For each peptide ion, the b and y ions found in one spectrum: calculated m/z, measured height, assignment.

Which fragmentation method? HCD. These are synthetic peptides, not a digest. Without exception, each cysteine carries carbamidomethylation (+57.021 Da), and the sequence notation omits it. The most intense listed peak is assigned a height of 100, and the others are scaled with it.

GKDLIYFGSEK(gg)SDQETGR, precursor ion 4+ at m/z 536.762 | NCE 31
792.3483 / 100 <y(7)>
654.2947 / 83 <y(11)^2>
333.1881 / 79 <y(3)>
690.3821 / 71 <b(6)>
462.2307 / 66 <y(4)>
527.3188 / 66 <b(5)>
517.7467 / 50 <y(8)^2>
727.8290 / 45 <y(12)^2>
590.2892 / 44 <y(5)>
414.2347 / 41 <b(4)>
625.7840 / 38 <y(10)^2>
232.1404 / 31 <y(2)>
705.3162 / 30 <y(6)>
1034.4861 / 21 <y(8)>
301.1506 / 19 <b(3)>
186.1237 / 16 <b(2)>
582.2680 / 16 <y(9)^2>
175.1190 / 13 <y(1)>
696.3395 / 11 <y(17)^3>
809.3606 / 10 <y(13)^2>
837.4505 / 8 <b(7)>

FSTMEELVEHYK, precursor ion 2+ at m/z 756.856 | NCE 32
1046.5153 / 100 <y(8)>
917.4727 / 73 <y(7)>
447.2350 / 72 <y(3)>
576.2776 / 69 <y(4)>
675.3461 / 64 <y(5)>
788.4301 / 55 <y(6)>
1177.5558 / 55 <y(9)>
310.1761 / 43 <y(2)>
1278.6035 / 35 <y(10)>
235.1077 / 31 <b(2)>
639.8054 / 29 <y(10)^2>
336.1554 / 28 <b(3)>
147.1128 / 19 <y(1)>
683.3214 / 19 <y(11)^2>
589.2816 / 18 <y(9)^2>
1365.6355 / 18 <y(11)>
523.7613 / 5 <y(8)^2>
596.2385 / 5 <b(5)>
467.1959 / 4 <b(4)>
725.2811 / 4 <b(6)>
602.2712 / 3 <b(10)^2>
838.3651 / 3 <b(7)>
1203.5350 / 3 <b(10)>
937.4335 / 2 <b(8)>

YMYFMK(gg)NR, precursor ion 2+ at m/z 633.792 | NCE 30
972.4720 / 100 <y(6)>
809.4087 / 67 <y(5)>
662.3403 / 48 <y(4)>
295.1111 / 41 <b(2)>
531.2997 / 18 <y(3)>
1103.5125 / 11 <y(7)>
458.1744 / 9 <b(3)>
289.1619 / 6 <y(2)>
486.7396 / 6 <y(6)^2>
175.1190 / 5 <y(1)>
405.2080 / 4 <y(5)^2>
552.2599 / 2 <y(7)^2>